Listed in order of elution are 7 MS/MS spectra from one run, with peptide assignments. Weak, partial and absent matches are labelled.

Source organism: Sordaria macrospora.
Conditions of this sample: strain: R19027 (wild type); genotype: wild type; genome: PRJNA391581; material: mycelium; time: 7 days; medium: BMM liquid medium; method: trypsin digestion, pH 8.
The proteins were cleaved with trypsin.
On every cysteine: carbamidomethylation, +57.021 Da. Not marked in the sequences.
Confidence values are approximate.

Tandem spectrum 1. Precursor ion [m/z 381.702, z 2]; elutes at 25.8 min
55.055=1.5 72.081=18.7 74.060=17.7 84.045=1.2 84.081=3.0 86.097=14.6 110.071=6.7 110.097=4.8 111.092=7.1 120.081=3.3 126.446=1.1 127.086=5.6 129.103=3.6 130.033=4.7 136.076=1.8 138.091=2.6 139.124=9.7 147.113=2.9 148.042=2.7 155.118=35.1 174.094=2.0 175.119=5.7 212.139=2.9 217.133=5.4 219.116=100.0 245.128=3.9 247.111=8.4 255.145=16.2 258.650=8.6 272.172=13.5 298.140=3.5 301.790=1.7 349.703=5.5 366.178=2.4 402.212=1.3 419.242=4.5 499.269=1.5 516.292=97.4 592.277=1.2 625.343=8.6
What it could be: no reliable match

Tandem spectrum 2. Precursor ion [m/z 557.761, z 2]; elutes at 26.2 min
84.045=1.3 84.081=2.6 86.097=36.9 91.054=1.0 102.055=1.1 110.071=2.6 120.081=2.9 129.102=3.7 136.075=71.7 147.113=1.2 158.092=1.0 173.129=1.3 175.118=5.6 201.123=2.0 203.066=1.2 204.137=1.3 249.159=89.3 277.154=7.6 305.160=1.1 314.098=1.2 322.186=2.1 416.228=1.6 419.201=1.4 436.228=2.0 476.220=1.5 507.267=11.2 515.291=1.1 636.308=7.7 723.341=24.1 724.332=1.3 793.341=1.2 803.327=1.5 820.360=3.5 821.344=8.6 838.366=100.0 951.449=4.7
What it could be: unidentified

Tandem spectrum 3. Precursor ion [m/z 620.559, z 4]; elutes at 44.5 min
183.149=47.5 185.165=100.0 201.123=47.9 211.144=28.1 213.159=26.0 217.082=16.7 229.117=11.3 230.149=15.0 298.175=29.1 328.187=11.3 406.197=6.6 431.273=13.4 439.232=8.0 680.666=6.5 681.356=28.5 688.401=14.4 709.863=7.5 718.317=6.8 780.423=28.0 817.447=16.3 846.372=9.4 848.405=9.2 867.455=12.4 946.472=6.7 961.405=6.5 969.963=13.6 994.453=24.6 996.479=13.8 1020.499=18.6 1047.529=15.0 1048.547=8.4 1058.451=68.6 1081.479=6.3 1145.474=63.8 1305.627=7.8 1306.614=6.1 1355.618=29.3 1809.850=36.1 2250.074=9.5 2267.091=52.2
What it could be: unidentified
Several fragments fit a peptide of similar m/z: KFYLEVSEQPISPDGATM[Oxidation]EHGK/4 at m/z 620.55, with 439.232 b3, 681.356 b5, 718.317 y6, 846.372 y8, 867.455 b7, 961.405 y9, 1058.451 y10, 1355.618 y13

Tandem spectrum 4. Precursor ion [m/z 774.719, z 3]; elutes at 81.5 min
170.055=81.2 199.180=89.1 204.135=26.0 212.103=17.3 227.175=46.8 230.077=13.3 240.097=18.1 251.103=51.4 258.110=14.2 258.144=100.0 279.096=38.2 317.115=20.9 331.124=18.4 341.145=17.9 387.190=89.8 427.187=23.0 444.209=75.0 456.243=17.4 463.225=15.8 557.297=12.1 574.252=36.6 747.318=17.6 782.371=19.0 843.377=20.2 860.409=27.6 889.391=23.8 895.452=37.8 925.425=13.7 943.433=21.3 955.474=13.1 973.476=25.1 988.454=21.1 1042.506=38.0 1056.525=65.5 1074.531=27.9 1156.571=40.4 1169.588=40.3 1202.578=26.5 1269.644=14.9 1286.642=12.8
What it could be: no reliable match

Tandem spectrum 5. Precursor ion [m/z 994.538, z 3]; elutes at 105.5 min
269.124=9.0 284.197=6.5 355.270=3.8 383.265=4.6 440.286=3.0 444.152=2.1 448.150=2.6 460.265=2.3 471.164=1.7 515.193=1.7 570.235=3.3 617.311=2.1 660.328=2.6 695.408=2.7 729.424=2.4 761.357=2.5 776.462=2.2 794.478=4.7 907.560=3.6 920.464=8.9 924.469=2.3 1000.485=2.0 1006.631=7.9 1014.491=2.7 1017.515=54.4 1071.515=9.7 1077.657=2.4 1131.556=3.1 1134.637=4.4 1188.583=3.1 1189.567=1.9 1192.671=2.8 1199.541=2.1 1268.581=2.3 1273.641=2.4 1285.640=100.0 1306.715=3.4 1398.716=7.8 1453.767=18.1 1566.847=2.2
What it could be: unidentified

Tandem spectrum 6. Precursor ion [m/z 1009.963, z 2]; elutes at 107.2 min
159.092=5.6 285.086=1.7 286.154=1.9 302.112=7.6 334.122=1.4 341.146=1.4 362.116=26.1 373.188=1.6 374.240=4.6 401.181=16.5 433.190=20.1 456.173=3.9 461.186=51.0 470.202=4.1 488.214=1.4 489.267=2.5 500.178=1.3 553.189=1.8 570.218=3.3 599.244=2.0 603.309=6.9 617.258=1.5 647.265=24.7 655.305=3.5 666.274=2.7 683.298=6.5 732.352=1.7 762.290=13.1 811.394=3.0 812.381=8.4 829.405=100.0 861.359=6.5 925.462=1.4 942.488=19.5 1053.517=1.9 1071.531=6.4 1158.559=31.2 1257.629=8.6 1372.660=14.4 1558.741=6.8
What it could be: unknown

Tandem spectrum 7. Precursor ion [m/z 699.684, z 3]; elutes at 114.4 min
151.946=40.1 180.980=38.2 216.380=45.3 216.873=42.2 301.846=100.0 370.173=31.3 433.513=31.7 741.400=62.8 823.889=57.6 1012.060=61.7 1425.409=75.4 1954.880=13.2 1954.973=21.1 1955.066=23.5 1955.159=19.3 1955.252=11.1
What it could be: not identified